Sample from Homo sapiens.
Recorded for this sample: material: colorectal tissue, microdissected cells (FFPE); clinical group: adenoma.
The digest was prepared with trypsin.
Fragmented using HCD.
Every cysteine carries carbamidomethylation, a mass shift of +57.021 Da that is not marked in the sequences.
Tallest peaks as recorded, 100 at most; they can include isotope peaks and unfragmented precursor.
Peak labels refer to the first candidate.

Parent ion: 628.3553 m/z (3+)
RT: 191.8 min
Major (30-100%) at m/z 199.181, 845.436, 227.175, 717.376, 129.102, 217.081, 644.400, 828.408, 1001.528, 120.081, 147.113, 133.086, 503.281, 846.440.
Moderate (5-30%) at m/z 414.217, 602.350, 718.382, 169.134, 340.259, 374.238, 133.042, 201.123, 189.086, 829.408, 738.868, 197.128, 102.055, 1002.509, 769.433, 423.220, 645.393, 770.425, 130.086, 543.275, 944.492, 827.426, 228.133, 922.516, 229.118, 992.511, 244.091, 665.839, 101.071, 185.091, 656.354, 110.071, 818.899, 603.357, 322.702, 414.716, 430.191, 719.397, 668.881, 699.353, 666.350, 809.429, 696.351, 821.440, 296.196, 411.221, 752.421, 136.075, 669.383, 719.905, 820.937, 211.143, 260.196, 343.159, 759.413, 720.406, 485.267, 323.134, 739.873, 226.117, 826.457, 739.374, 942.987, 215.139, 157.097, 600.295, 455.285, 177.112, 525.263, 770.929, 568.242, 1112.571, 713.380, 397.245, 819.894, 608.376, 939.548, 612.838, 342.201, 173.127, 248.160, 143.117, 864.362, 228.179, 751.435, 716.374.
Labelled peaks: 147.113 y1 +K, 260.196 y2 +L, 374.238 y3 +N, 503.281 y4 +E, 602.350 y5 +V, 717.376 y6 +D, 845.436 y7 +Q, 423.220 y7 2+, 944.492 y8 +V, 1001.528 y9 +G, 227.175 b2 +LL, 340.259 b3 +I, 769.433 b7, 939.548 b9 +LG, 129.102 y1-H2O, 130.086 y1-NH3, 485.267 y4-H2O, 827.426 y7-H2O, 828.408 y7-NH3, 414.217 y7-H2O 2+, 751.435 b7-H2O, 752.421 b7-NH3, 922.516 b9-NH3, 199.181 a2, 157.097 int(GV), 201.123 int(ID-CO), 228.133 int(NL), 229.118 int(ID), 244.091 int(QD), 342.201 int(IID), 343.159 int(VQD), 430.191 int(IDSN), 455.285 int(LIID), 101.071 Imm-Q, 102.055 Imm-E, 228.179 b2 isotope, 414.716 y7-H2O 2+ isotope, 603.357 y5 isotope, 718.382 y6 isotope, 829.408 y7-NH3 isotope, 846.440 y7 isotope
Peptide call: LLIIDSNLGVQDVENLK (0.99)
Elemental formula: C83H143N21O28; Precursor error: +1.6 ppm; Intensity explained: 60%; Bonds covered: 12 of 16; Protein match: Caspase-10 (CASP10, Q92851); Protein positions: 24-40; Species: Homo sapiens; Precursor neutral mass: 1882.044 Da